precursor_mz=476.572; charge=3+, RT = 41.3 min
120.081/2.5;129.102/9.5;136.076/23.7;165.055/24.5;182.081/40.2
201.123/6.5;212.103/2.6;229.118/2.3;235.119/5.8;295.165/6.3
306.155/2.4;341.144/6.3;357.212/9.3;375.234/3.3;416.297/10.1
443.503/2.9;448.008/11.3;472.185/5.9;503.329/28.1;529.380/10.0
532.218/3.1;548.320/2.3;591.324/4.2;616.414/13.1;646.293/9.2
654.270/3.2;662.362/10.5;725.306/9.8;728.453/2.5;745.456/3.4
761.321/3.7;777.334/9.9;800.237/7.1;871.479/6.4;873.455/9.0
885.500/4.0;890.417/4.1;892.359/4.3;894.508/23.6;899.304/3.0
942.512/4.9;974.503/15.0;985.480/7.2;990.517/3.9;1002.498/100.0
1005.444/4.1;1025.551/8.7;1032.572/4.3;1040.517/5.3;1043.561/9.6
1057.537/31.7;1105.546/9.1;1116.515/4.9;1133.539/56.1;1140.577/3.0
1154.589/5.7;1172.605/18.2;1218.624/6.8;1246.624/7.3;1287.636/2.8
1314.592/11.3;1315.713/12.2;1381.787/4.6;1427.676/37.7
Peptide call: KIDPHAPNEMLY - firm, 99%
Mods: none
Explained intensity: 46%
Protein: Glutathione S-transferase LANCL1 (LANCL1, O43813)
Position in protein: 142-153
Measured neutral mass: 1426.694 Da
Marked peaks: 136.08 immonium Y, 182.08 y1, 295.17 y2, 306.16 int. PHA, 341.14 int. PNE, 357.21 b3, 472.19 int. PNEM, 591.32 b5, 646.29 int. PHAPNE, 662.36 b6, 873.46 b8, 974.50 a9, 985.48 b9-NH3, 1002.50 b9, 1105.55 a10, 1116.52 b10-NH3, 1133.54 b10, 1218.62 a11, 1246.62 b11

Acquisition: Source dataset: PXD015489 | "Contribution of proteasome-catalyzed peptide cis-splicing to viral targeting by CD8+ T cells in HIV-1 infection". Organism: Homo sapiens. Sample details: strain: C8166; material: T cell line cells; treatment: uninfected; extract: HLA class I-bound peptides (W6/32 immunoprecipitation). No protease step here; the peptides were measured undigested. The measurements were made on Orbitrap Fusion Lumos.